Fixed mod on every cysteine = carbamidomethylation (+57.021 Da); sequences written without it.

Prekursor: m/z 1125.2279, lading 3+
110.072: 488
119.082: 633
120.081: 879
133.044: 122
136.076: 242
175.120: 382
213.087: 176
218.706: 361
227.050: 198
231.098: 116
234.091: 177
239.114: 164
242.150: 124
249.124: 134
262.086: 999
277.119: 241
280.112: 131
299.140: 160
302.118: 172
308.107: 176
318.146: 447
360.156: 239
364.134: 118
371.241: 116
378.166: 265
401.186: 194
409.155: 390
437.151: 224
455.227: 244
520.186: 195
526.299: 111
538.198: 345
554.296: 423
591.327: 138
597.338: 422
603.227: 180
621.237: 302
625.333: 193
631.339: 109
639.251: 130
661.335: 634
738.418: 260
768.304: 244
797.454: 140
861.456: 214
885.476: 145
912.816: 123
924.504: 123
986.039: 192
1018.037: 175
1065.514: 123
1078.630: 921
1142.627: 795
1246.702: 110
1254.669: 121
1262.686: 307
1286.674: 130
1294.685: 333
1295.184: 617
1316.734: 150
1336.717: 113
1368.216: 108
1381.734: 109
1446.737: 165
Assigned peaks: 175.120 is y1, 661.335 is y5, 861.456 is y7, 1142.627 is y10, 1018.037 is y18^2, 1294.685 is y22^2, 1368.216 is y23^2, 262.086 is b2, 409.155 is b3, 538.198 is b4, 639.251 is b5, 371.241 is y3-64, 597.338 is y5-64, 797.454 is y7-64, 1078.630 is y10-64, 631.339 is y11-18^2, 1316.734 is y12-64, 986.039 is y18-64^2, 1262.686 is y22-64^2, 520.186 is b4-18, 621.237 is b5-18, 768.304 is b6-18, 234.091 is a2, 213.087 is int PD, 231.098 is int ET, 239.114 is int TH, 242.150 is int IQ, 249.124 is int TF, 277.119 is int FE, 280.112 is int CF-28, 308.107 is int CF, 360.156 is int FPD, 378.166 is int FET, 437.151 is int CFE, 455.227 is int PDK(gg), 554.296 is int PDK(gg)V, 625.333 is int PDK(gg)VA, 738.418 is int PDK(gg)VAI, 110.072 is Imm-H, 120.081 is Imm-F, 133.044 is Imm-C(cam), 1295.184 is y22^2 isotope
Candidate: TCFETFPDK(gg)VAIQLNDTHPALSIPELM(ox)R
Est. probability: 90%
Calculated monoisotopic mass: 3372.6482 Da
Share of listed intensity explained: 76%
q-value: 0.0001
Source protein: Glycogen phosphorylase, brain form (PYGB, P11216)
Position in protein: 325-352
Protein's organism: Homo sapiens

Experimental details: Sampled organism(s): Homo sapiens. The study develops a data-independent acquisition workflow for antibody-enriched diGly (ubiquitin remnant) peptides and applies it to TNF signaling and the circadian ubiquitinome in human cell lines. Experimental condition: strain: U2OS; material: cells; treatment: MG132 (proteasome inhibitor); dose: 10 µM; time: 4 h; medium: DMEM with 10% fetal bovine serum; extract: diGly (K-ε-GG) antibody enrichment; fraction: pool P1. Protease: trypsin. Precursors were fragmented using HCD; instrument: Q Exactive.